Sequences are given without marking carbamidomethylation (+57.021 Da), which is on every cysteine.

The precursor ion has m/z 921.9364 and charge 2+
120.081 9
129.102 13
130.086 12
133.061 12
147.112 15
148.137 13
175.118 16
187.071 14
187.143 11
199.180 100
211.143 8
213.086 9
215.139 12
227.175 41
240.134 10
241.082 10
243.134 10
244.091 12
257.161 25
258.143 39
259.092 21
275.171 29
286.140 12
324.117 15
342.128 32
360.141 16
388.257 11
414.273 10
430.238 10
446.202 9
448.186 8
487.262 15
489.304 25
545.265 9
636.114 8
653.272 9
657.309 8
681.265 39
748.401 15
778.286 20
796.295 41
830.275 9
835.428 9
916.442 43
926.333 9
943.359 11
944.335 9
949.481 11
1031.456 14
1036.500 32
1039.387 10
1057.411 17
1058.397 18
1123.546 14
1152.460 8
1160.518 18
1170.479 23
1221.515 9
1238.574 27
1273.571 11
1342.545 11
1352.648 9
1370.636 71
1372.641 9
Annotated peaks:
175.118,y1 +R
430.238,y4 +PGT
487.262,y5 +G
916.442,y8 +GWW
1031.456,y9 +D
1160.518,y10 +E
1273.571,y11 +L
1370.636,y12 +P
259.092,b2 +EE
360.141,b3 +T
1352.648,y12-H2O
241.082,b2-H2O
342.128,b3-H2O
Plausible peptides:
1. EETLPLEDGWWGPGTR, probability 99%
Monoisotopic mass: 1841.8584 Da; Mass error: -0.1 ppm; Bond coverage: 10 of 15; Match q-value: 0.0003; Observed mass: 1841.858 Da

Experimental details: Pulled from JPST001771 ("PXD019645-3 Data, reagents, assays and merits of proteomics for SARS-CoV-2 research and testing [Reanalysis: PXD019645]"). Sample details: material: cells. The digest was prepared with trypsin. Acquisition instrument: Orbitrap Fusion Lumos.